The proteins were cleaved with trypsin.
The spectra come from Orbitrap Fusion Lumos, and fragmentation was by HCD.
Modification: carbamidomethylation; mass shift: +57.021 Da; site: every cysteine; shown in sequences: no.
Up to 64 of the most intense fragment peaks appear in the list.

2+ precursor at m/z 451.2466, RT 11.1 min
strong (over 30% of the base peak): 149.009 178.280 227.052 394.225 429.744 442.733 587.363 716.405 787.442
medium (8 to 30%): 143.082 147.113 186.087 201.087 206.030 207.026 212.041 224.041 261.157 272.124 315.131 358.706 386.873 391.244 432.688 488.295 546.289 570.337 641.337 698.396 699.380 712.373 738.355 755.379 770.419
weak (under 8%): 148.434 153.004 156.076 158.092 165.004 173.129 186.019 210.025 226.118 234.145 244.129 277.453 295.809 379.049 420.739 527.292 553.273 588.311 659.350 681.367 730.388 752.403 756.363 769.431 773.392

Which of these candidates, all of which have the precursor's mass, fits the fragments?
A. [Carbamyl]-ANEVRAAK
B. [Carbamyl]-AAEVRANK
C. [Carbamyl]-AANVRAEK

Option B, [Carbamyl]-AAEVRANK. Matched ions (b and y): 4 for A, 12 for B and 7 for C.

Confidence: probable
Ion assignments: 147.113 y1; 158.092 a2; 186.087 b2; 201.087 int(AE); 244.129 y2-17; 261.157 y2; 315.131 b3; 358.706 y6^2; 394.225 y7^2; 442.733 parent-17^2; 488.295 y4; 553.273 b5-17; 570.337 y5-17; 587.363 y5; 641.337 b6; 698.396 y6-18; 699.380 y6-17; 716.405 y6; 738.355 b7-17; 755.379 b7; 769.431 y7-18; 770.419 y7-17; 787.442 y7